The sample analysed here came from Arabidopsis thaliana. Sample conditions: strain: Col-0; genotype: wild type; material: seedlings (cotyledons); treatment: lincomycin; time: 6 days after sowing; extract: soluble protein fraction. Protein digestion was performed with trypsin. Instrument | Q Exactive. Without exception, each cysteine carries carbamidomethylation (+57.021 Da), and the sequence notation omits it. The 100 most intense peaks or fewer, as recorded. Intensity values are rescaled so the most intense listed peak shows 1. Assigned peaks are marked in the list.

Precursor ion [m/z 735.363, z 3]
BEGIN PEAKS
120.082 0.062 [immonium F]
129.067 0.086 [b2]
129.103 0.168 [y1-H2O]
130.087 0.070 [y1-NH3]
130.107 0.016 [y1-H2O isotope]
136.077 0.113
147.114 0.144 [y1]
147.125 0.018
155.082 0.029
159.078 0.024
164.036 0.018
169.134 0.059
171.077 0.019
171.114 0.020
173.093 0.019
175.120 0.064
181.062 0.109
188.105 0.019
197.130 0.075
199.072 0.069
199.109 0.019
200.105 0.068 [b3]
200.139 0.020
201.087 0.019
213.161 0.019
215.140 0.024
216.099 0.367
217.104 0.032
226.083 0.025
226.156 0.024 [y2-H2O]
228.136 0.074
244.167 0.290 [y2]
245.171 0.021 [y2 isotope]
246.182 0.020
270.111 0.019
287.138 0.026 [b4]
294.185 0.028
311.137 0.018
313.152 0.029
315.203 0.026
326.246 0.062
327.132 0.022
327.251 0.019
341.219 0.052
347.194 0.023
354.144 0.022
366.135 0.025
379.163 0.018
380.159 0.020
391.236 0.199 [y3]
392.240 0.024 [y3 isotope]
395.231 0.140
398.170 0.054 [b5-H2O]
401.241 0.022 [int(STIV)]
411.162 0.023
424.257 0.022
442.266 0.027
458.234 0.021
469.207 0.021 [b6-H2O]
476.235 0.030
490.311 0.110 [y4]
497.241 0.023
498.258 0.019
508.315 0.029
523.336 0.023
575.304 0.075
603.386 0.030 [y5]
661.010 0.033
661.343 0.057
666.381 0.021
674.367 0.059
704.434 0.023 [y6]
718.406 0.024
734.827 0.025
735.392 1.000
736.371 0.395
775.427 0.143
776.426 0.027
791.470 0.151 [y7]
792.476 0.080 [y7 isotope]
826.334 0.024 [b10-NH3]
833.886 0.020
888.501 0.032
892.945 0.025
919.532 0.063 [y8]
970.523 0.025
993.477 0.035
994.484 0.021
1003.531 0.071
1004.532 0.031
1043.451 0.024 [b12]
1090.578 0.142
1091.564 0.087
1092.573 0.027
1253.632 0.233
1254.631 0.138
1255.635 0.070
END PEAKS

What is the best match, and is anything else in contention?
{"GAASEAQNGGAENQQSTIVFPK": "very strong"}

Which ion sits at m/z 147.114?
m/z: 147.114 | Ion: y1 | Description: the last residue (K), charge 1+